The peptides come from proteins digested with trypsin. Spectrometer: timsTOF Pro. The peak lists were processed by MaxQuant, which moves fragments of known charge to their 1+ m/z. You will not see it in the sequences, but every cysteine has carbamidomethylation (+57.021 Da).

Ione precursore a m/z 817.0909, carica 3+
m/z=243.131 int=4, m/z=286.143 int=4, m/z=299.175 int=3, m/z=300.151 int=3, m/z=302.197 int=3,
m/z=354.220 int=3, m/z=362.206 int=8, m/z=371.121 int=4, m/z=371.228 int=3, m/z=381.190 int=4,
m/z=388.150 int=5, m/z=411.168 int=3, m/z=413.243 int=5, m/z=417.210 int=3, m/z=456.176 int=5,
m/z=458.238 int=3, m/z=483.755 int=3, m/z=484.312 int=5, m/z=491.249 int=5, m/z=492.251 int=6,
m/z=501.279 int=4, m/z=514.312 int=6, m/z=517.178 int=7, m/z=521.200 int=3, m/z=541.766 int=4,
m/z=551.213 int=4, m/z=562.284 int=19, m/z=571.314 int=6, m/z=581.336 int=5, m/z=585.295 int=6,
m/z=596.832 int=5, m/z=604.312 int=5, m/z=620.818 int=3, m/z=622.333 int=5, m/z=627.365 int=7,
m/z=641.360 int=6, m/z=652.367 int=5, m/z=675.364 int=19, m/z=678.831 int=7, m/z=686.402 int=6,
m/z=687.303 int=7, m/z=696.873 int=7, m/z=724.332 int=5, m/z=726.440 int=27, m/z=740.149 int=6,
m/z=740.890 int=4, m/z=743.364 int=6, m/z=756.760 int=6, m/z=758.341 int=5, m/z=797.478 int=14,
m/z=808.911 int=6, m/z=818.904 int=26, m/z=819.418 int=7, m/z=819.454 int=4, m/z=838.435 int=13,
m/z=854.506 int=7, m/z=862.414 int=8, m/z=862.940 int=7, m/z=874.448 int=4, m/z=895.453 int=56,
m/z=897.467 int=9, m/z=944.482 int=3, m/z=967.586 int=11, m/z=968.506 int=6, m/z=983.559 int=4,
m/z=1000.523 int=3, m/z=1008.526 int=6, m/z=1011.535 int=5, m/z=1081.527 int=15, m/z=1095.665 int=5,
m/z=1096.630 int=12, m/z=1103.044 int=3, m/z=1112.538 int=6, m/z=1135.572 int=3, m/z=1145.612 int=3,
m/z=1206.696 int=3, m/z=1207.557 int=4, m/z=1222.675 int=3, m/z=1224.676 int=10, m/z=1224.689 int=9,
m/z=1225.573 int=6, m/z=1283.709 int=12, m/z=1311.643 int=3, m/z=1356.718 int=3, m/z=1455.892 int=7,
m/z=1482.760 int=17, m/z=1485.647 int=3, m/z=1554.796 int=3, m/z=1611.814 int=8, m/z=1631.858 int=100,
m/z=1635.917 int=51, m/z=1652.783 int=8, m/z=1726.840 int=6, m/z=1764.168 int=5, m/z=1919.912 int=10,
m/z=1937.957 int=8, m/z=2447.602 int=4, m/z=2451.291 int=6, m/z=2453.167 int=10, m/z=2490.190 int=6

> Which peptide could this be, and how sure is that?
IIDAVK(hib)AGLEQGSDAGYLAESQK
Estimated confidence: probable, 90%
Other possibilities: -

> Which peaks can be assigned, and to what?
286.143 (int. DAV) | 362.206 (y3+) | 388.150 (int. QGSD) | 413.243 (b4+) | 483.755 (y9++) | 491.249 (y4+) | 562.284 (y5+) | 641.360 (b12++) | 675.364 (y6+) | 726.440 (b6+) | 797.478 (b7+) | 838.435 (y7+) | 854.506 (b8+) | 862.414 (y17++) | 895.453 (y8+) | 944.482 (b18++) | 967.586 (b9+) | 1081.527 (y10+) | 1096.630 (b10+) | 1103.044 (y21-H2O++) | 1206.696 (b11-H2O+) | 1207.557 (y12-H2O+) | 1224.689 (b11+) | 1225.573 (y12+) | 1554.796 (b15+) | 1611.814 (b16+) | 1652.783 (y16+) | 1919.912 (y18-H2O+) | 1937.957 (y18+)

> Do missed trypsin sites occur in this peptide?
None were missed.

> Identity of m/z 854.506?
Ion: b8+. m/z: 854.506. Corresponds to the first 8 residues (IIDAVKAG), charge 1+.

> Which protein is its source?
Trifunctional enzyme subunit alpha, mitochondrial (Hadha, Q8BMS1), residues 304 to 326.

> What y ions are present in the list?
y3, y4, y5, y6, y7, y8, y9, y10, y12, y16, y17 and y18.